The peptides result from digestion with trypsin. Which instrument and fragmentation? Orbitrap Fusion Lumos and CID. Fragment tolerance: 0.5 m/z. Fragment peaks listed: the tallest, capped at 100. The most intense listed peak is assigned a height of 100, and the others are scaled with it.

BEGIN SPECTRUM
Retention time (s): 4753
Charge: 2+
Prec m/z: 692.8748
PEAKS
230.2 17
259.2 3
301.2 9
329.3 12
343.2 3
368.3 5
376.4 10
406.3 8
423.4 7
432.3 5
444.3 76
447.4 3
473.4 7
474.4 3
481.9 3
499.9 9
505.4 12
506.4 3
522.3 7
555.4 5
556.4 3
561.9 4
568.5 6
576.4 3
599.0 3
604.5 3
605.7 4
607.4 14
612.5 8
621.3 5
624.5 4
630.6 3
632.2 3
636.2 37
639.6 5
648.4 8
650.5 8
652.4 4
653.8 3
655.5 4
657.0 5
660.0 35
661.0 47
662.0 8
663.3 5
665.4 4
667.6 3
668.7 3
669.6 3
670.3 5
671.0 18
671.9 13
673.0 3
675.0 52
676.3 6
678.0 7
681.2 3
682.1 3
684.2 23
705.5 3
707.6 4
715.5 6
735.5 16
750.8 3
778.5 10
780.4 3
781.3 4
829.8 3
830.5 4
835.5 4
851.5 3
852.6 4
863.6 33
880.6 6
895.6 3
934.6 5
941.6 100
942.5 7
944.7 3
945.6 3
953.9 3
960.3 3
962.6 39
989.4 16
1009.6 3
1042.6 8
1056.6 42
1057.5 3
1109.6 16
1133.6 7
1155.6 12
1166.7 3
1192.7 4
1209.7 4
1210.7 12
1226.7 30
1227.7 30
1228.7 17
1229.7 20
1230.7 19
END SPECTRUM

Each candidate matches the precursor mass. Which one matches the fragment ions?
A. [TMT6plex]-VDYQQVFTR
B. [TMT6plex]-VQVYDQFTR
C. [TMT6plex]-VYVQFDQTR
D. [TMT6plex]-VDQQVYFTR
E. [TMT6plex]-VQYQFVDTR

A, namely [TMT6plex]-VDYQQVFTR. b and y ions matched: 14 for A, 8 for B, 5 for C, 9 for D and 5 for E.

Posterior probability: 0.99
Fragment assignments: 259.2 -> y2-NH3; 301.2 -> a1; 329.3 -> b1; 406.3 -> y3-NH3; 423.4 -> y3; 444.3 -> b2; 505.4 -> y4-NH3; 506.4 -> y4-NH3 iso1; 522.3 -> y4; 607.4 -> b3; 650.5 -> y5; 684.2 -> p-H2O++; 735.5 -> b4; 778.5 -> y6; 835.5 -> a5; 863.6 -> b5; 934.6 -> a6; 941.6 -> y7; 942.5 -> y7 iso1; 962.6 -> b6; 1056.6 -> y8; 1057.5 -> y8 iso1; 1109.6 -> b7; 1192.7 -> b8-H2O; 1210.7 -> b8